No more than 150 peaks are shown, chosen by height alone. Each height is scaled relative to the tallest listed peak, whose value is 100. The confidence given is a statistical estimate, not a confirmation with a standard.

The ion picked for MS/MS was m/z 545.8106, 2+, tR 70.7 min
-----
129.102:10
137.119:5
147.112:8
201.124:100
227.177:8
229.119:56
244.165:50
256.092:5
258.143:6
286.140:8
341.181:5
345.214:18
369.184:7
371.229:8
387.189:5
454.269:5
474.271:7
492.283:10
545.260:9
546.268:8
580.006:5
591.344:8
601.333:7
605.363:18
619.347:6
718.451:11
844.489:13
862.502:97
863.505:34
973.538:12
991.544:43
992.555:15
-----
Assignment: VEGSLIFTPK - 0.99
Molecular formula: C51H83N11O15
Calculated mass: 1089.6070 Da
Precursor mass error: -0.3 ppm
Cleavages seen: 9 of 9
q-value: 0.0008
Protein's organism: Ramazzottius varieornatus
Precursor neutral mass: 1089.607 Da
Termini: one end was not made by the enzyme
Residues whose order the peaks leave open: none
Peak assignments: 201.12 [a2], 862.50 [y8], 229.12 [b2], 244.17 [y2], 991.54 [y9], 863.51 [y8 M+1], 605.36 [y5], 345.21 [y3], 992.56 [y9 M+1], 844.49 [y8-H2O], 973.54 [y9-H2O], 718.45 [y6], 492.28 [y4], 129.10 [y1-H2O], 371.23 [GSLI internal], 147.11 [y1], 227.18 [LI internal], 286.14 [b3], 474.27 [y4-H2O], 258.14 [a3], 387.19 [EGSL internal]

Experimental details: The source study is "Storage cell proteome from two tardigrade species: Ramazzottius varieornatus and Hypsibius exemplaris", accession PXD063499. Species in the dataset: Ramazzottius varieornatus and Hypsibius exemplaris. Experimental condition: material: storage cells; treatment: starved 48 h. Proteins were digested with trypsin. Instrument: Orbitrap Exploris 480; fragmentation: HCD.